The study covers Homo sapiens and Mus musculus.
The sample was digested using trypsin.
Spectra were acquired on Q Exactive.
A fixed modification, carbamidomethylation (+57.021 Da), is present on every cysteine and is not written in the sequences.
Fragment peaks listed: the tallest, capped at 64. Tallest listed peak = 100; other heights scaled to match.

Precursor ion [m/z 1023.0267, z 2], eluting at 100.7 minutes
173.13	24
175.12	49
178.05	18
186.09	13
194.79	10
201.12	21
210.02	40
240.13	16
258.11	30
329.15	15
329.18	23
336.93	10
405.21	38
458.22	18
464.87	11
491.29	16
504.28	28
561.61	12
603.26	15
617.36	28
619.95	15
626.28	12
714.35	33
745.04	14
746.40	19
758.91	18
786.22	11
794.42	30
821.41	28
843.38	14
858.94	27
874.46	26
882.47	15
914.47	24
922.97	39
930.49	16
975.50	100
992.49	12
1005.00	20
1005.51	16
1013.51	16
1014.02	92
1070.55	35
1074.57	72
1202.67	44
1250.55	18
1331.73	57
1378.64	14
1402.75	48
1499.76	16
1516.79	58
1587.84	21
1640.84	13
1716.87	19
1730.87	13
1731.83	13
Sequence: SLQEANAEKVTQEIVTER
Match confidence: 99%
Mods: none
Chemical formula: C85H145N25O33
Calculated monoisotopic mass: 2044.0437 Da
Intensity explained: 74%
Backbone bonds with an ion: 15 of 17
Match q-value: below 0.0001
From protein: Desmoglein-2 (DSG2, Q14126)
Location: 893-910
Observed mass: 2044.039 Da
Residues the ladder does not order: S1-L2, T16-E17
Explained peaks:
173.13	24 a2
175.12	49 y1
178.05	18 ?
186.09	13 int(AN)
194.79	10 ?
201.12	21 b2
210.02	40 ?
240.13	16 ?
258.11	30 int(QE)
329.15	15 ?
329.18	23 b3
336.93	10 ?
405.21	38 y3
458.22	18 b4
464.87	11 ?
491.29	16 ?
504.28	28 y4
561.61	12 ?
603.26	15 ?
617.36	28 y5
619.95	15 ?
626.28	12 b6-17
714.35	33 b7
745.04	14 ?
746.40	19 y6
758.91	18 y13^2
786.22	11 ?
794.42	30 y14^2
821.41	28 ?
843.38	14 b8
858.94	27 y15^2
874.46	26 y7
882.47	15 ?
914.47	24 y16-17^2
922.97	39 y16^2
930.49	16 ?
975.50	100 y8
992.49	12 ?
1005.00	20 ?
1005.51	16 ?
1013.51	16 ?
1014.02	92 p-18^2
1070.55	35 b10
1074.57	72 y9
1202.67	44 y10
1250.55	18 ?
1331.73	57 y11
1378.64	14 ?
1402.75	48 y12
1499.76	16 y13-17
1516.79	58 y13
1587.84	21 y14
1640.84	13 b15
1716.87	19 y15
1730.87	13 ?
1731.83	13 ?